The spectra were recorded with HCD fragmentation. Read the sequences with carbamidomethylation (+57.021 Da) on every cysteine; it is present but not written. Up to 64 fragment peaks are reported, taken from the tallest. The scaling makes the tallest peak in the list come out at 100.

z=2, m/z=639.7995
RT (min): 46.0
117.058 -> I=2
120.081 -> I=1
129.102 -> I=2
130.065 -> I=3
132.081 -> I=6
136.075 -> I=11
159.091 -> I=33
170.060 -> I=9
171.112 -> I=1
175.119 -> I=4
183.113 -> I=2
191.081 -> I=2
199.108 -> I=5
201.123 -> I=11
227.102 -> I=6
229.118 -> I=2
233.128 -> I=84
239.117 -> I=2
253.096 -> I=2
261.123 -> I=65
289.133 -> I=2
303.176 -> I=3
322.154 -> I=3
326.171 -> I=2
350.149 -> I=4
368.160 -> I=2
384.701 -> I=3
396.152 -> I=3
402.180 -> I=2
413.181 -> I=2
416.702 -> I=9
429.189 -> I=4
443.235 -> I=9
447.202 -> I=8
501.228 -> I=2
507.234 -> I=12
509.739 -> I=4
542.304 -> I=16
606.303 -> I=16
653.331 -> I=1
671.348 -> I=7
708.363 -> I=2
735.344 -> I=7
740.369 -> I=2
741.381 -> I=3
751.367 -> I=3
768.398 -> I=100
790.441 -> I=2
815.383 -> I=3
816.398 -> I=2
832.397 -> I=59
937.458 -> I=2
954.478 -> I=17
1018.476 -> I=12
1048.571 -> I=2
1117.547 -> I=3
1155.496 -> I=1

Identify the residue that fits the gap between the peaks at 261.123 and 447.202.
The difference is 186.079, which corresponds to tryptophan (W), residue mass 186.079.

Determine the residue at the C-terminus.
That is arginine (R).

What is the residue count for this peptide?
Its length is 10 residues.

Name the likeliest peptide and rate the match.
PYWPEVGM[Oxidation]QR - very high, 99%

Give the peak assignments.
136.075 is Y immonium | 159.091 is W immonium | 175.119 is y1 | 199.108 is PE-CO internal | 201.123 is EV-CO internal | 227.102 is PE internal | 229.118 is EV internal | 233.128 is a2 | 261.123 is b2 | 303.176 is y2 | 322.154 is YW-CO internal | 326.171 is PEV internal | 350.149 is YW internal | 384.701 is y7-CH4SO 2+ | 413.181 is WPE internal | 416.702 is y7 2+ | 429.189 is b3-H2O | 443.235 is y4-CH4SO | 447.202 is b3 | 501.228 is y8-NH3 2+ | 507.234 is y4 | 509.739 is y8 2+ | 542.304 is y5-CH4SO | 606.303 is y5 | 671.348 is y6-CH4SO | 735.344 is y6 | 768.398 is y7-CH4SO | 832.397 is y7 | 954.478 is y8-CH4SO | 1018.476 is y8 | 1117.547 is y9-CH4SO

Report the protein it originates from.
Tyrosine-protein phosphatase non-receptor type 6 (PTPN6, P29350), residues 363 to 372.

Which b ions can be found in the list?
b2 and b3.

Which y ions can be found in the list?
y1, y2, y4, y5, y6, y7 and y8.